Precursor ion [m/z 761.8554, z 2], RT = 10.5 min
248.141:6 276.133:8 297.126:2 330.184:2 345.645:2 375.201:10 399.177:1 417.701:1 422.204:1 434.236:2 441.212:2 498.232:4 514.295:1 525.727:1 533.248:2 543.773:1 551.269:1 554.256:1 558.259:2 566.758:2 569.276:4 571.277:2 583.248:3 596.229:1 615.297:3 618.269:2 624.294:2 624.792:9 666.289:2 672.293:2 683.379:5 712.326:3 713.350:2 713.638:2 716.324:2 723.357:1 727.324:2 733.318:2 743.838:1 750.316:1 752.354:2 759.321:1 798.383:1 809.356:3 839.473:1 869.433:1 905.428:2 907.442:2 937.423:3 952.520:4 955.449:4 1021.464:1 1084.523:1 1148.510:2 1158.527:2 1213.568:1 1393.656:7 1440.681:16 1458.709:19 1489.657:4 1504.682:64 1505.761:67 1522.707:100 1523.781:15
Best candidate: QFVQDAHQAGFM[Oxidation]K [probable, 90%]
PTMs: oxidation on M12
Formula: C67H99N19O20S
Error: -4.7 ppm
Bond coverage: 8 of 12
Protein's organism: Akkermansia muciniphila
Stretches of unproven order: Q1-F2, Q4-D5, H7-Q8, M12-K13
Ions assigned: 248.141 = a2; 276.133 = b2; 375.201 = b3; 417.701 = y7 2+; 434.236 = y4-CH4SO; 441.212 = y3; 498.232 = y4; 533.248 = b10-NH3 2+; 569.276 = y5; 615.297 = b11 2+; 624.294 = y11 2+; 672.293 = b6-NH3; 809.356 = b7-NH3; 905.428 = y8; 937.423 = b8-NH3; 1148.510 = y10; 1522.707 = prec

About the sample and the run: Organism: Akkermansia muciniphila ATCC BAA-835. The sample: strain: ATCC BAA-835; treatment: monoculture; medium: BHI base medium; material: cell pellet; time: 24 h. The peptides result from digestion with trypsin. Recorded on timsTOF Pro.